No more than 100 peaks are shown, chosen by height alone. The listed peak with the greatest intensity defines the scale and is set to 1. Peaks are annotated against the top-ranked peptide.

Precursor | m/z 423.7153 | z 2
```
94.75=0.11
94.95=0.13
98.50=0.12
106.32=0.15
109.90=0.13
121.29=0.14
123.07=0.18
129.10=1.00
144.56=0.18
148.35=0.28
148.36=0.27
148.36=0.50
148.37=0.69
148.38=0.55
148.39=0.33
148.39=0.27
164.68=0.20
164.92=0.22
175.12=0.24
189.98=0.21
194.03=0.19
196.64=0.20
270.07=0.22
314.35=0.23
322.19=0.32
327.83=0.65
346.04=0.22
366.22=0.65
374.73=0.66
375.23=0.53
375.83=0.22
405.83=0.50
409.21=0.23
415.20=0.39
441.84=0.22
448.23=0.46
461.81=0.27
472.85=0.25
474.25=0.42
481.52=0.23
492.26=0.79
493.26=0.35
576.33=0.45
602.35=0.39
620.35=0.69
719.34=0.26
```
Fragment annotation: no ion series assigned
Proposed peptide: no reliable match

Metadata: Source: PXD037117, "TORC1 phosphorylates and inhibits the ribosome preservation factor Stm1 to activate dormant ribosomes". Species listed for the study: Saccharomyces cerevisiae and Homo sapiens. Cells lysed in guanidine HCl, reduced, alkylated with chloroacetamide, trypsin digested, C18 desalted, Fe(III)-IMAC phosphopeptide enrichment; EASY-nLC 1200 C18 nanoLC, Orbitrap Fusion Lumos DDA with HCD and Orbitrap MS2. Sample conditions: extract: phosphopeptides (Fe(III)-IMAC enrichment). Instrument = Orbitrap Fusion Lumos.